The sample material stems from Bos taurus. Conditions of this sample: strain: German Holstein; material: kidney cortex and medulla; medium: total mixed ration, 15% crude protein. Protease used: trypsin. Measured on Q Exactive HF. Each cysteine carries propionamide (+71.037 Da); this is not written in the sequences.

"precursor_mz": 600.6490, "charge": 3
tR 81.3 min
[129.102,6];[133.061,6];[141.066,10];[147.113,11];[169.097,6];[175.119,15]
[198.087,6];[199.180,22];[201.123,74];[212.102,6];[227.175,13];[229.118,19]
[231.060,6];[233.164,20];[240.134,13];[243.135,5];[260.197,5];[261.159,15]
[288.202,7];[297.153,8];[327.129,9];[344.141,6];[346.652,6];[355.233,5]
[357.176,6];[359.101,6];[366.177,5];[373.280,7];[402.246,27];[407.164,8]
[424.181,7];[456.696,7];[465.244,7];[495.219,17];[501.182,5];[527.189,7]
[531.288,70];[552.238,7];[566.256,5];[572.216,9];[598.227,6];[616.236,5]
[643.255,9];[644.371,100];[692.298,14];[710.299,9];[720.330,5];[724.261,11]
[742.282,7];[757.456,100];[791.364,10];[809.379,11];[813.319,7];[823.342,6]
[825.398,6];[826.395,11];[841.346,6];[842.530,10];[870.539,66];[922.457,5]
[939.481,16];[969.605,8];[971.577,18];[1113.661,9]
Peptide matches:
* ACADP(+15.99)AAGSVILLENLR	medium
Fragment matches: y(1) 175.119, y(2) 288.202, y(3) 402.246, y(4) 531.288, y(5) 644.371, y(6) 757.456, y(7) 870.539, y(8) 969.605, y(10) 1113.661, b(6) 616.236, b(5)-H2O 527.189, b(6)-H2O 598.227, b(9)-H2O 813.319, IL-CO internal 199.180, IL internal 227.175, LE internal 243.135, LEN internal 357.176